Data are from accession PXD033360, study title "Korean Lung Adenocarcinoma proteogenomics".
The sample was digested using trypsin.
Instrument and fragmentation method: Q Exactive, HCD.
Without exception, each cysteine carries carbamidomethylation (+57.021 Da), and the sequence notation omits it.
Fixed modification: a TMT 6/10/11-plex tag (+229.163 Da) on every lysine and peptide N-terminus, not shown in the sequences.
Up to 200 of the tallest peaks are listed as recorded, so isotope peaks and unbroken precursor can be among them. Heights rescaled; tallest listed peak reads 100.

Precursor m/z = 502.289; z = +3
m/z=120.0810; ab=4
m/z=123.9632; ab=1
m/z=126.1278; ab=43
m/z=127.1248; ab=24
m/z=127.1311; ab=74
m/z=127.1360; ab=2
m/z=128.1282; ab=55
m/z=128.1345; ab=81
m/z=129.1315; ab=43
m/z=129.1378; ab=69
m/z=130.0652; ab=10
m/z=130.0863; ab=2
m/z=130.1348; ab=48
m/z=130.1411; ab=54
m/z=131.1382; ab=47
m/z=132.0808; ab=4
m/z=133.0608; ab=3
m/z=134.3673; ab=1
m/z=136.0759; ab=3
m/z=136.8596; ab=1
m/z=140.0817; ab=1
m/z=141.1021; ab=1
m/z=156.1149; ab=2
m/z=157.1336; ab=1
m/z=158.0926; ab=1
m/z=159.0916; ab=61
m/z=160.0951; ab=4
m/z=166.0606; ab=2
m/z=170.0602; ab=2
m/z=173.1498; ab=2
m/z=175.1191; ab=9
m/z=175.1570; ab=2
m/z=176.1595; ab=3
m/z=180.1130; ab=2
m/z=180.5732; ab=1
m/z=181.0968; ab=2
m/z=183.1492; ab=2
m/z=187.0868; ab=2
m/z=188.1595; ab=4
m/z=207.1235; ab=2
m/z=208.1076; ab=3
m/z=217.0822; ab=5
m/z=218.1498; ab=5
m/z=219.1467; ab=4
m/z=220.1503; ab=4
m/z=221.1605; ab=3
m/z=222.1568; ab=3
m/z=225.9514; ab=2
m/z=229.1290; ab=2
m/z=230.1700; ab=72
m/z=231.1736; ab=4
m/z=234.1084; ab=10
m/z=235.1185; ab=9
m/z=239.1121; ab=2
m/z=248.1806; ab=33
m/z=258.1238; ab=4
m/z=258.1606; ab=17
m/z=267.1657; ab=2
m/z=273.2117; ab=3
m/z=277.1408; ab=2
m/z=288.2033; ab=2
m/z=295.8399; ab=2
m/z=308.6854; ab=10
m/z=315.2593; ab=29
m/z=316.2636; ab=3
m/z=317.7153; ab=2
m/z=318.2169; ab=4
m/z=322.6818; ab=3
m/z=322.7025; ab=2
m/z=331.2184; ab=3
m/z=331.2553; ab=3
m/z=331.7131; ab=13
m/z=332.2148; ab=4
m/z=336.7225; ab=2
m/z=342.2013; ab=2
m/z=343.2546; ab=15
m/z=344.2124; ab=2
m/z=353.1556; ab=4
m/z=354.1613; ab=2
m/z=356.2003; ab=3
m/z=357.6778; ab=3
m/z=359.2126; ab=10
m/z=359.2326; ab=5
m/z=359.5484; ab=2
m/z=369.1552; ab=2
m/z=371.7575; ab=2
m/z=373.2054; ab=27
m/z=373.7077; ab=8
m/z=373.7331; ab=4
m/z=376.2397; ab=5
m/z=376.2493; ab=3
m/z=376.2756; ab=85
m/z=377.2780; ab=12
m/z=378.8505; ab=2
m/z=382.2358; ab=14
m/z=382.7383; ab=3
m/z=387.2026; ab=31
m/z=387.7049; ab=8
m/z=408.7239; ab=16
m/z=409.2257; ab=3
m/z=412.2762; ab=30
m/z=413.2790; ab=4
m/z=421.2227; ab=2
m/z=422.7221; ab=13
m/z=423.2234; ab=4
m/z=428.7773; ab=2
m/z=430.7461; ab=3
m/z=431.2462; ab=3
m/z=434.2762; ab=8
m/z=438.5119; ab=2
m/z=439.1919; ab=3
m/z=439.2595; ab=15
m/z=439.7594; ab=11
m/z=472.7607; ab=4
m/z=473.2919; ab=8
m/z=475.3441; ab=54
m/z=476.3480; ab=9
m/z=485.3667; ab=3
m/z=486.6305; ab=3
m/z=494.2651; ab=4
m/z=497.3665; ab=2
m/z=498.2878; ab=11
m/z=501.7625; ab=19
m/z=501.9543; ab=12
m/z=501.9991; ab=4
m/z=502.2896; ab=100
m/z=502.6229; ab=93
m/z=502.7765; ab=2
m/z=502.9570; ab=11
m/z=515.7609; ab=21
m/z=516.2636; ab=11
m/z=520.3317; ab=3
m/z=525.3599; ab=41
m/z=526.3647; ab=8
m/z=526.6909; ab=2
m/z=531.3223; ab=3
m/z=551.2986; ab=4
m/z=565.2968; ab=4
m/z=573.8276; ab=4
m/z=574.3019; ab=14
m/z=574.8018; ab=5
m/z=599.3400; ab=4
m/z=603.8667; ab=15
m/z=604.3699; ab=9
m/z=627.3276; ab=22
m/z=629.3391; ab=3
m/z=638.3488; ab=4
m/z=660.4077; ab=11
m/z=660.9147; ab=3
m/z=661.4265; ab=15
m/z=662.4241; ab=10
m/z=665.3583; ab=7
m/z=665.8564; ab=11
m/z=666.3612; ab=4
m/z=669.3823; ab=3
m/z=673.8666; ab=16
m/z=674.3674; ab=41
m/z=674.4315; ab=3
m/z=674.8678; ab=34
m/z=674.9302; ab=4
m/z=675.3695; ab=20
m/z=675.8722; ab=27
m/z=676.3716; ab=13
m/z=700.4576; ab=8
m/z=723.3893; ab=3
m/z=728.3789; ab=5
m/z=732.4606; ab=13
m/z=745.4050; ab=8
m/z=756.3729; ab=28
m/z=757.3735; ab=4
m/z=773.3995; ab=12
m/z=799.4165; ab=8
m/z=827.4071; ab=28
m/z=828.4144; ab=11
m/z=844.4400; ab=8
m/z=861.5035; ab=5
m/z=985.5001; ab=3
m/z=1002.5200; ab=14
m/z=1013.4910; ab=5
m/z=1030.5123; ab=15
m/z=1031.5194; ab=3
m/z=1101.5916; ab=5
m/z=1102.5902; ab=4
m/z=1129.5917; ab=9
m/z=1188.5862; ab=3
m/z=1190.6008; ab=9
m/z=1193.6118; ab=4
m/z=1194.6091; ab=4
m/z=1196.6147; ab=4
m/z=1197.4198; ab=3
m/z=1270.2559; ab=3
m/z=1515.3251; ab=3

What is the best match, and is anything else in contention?
EREEAWVK
Probability correct: 0.99
Runners-up: none found

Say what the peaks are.
tag reporter = 126.1278; tag reporter = 127.1248; tag reporter = 127.1311; tag reporter = 127.1360; tag reporter = 128.1282; tag reporter = 128.1345; tag reporter = 129.1315; tag reporter = 129.1378; tag reporter = 130.1348; tag reporter = 130.1411; tag reporter = 131.1382; imm W = 159.0916; imm W M+1 = 160.0951; cleaved tag = 230.1700; cleaved tag M+1 = 231.1736; int AW = 258.1238; b2++ = 258.1606; b3++ = 322.6818; y3-NH3++ = 322.7025; y3++ = 331.2184; b1 = 359.2126; y1 = 376.2756; y1 M+1 = 377.2780; b4++ = 387.2026; b4++ M+1 = 387.7049; b5++ = 422.7221; b5++ M+1 = 423.2234; y2 = 475.3441; y2 M+1 = 476.3480; b2-NH3 = 498.2878; precursor+++ = 502.2896; precursor+++ M+1 = 502.6229; precursor+++ M+2 = 502.9570; b6++ = 515.7609; b6++ M+1 = 516.2636; b7++ = 565.2968; y7++ = 573.8276; b3-NH3 = 627.3276; y3 = 661.4265; y3 M+1 = 662.4241; y4 = 732.4606; a4 = 745.4050; b4-NH3 = 756.3729; b4-NH3 M+1 = 757.3735; b4 = 773.3995; b5-NH3 = 827.4071; b5-NH3 M+1 = 828.4144; b5 = 844.4400; y5 = 861.5035; a6 = 1002.5200; b6-NH3 = 1013.4910; b6 = 1030.5123; b6 M+1 = 1031.5194; a7 = 1101.5916; a7 M+1 = 1102.5902; b7 = 1129.5917

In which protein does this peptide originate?
Serine/threonine-protein phosphatase 2A 56 kDa regulatory subunit gamma isoform (PPP2R5C, Q13362), residues 425 to 432.

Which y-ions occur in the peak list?
y1, y2, y3, y4, y5 and y7.

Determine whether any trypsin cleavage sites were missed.
It contains 1, located after R2.

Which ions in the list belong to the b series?
b1, b2, b3, b4, b5, b6 and b7.